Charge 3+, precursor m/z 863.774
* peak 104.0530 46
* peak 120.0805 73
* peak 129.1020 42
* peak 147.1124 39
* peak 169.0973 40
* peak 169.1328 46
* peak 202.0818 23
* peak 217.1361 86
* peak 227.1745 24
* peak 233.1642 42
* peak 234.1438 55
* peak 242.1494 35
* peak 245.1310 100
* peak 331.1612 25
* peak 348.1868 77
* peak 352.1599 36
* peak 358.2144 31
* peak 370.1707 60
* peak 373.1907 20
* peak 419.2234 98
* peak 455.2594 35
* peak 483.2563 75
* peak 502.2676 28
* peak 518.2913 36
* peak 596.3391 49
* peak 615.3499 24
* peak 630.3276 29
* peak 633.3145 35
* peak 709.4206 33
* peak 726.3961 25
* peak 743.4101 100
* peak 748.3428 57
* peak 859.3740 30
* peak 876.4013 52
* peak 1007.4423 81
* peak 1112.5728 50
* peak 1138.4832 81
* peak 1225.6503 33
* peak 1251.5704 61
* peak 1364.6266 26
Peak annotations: 104.05 -> imm. M, 129.10 -> y1-H2O, 147.11 -> y1, 169.10 -> PA internal, 202.08 -> SN internal, 217.14 -> a2, 227.17 -> II internal, 234.14 -> y2, 242.15 -> LQ internal, 245.13 -> b2, 331.16 -> y3-NH3, 348.19 -> y3, 358.21 -> b3, 370.17 -> PASN internal, 373.19 -> MLQ internal, 419.22 -> y4, 483.26 -> PASNI internal, 518.29 -> y5, 596.34 -> PASNII internal, 630.33 -> b6, 633.31 -> y6, 743.41 -> b7, 748.34 -> y7, 859.37 -> y8-NH3, 876.40 -> y8, 1007.44 -> y9, 1112.57 -> b11, 1138.48 -> y10, 1225.65 -> b12, 1251.57 -> y11
Best hit: LMLQSGIPASNIILMMQDDVANSK, 0.99
Monoisotopic mass: 2588.3012 Da
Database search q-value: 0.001
Source protein: Legumain (PCOR1329_LOCUS28974, A0ABN9SG09)
Observed mass: 2588.300 Da

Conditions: Organism of origin: Prorocentrum donghaiense. Experimental condition: material: cells (field phytoplankton); setting: coastal sea, dinoflagellate bloom area; extract: tryptic peptides, high-pH reversed-phase fraction. The enzyme used for digestion was trypsin. Acquisition: HCD on Q Exactive HF.